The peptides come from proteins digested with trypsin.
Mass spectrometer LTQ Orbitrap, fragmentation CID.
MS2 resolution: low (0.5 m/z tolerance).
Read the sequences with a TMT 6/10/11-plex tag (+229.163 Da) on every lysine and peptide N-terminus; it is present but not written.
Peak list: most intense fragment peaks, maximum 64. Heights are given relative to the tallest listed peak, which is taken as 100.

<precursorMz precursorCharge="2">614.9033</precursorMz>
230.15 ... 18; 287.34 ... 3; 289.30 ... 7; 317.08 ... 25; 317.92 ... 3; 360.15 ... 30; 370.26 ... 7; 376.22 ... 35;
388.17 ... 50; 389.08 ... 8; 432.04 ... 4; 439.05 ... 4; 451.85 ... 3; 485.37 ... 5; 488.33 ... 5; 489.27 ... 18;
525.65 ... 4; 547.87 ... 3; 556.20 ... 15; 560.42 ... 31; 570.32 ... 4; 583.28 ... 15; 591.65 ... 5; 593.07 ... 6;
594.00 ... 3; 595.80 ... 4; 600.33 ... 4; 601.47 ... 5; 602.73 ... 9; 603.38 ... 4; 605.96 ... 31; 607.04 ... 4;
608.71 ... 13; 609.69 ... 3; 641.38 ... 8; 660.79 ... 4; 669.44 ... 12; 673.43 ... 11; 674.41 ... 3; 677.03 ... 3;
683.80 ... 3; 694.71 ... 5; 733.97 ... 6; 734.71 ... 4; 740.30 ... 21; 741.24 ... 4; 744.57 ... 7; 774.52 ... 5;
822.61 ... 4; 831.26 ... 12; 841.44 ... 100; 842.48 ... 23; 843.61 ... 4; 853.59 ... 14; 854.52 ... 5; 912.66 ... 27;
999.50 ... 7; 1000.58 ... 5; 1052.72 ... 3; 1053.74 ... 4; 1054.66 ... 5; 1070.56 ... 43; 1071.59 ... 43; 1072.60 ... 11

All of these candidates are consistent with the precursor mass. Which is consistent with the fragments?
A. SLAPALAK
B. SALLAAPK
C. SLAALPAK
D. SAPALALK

SAPALALK, candidate D. Matched b and y ions: 6 for A, 6 for B, 4 for C and 14 for D.

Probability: 99%
What each peak is:
ion	m/z
y6	841.44
b2	388.17
y1	376.22
y3	560.42
prec-H2O++	605.96
a2	360.15
y7	912.66
b1	317.08
y6 M+1	842.48
b6	740.30
y2	489.27
b4	556.20
b7	853.59
b5	669.44
y4	673.43
a5	641.38
b2 M+1	389.08
b2-H2O	370.26
y5	744.57
b7 M+1	854.52
b3	485.37
b6 M+1	741.24
y4 M+1	674.41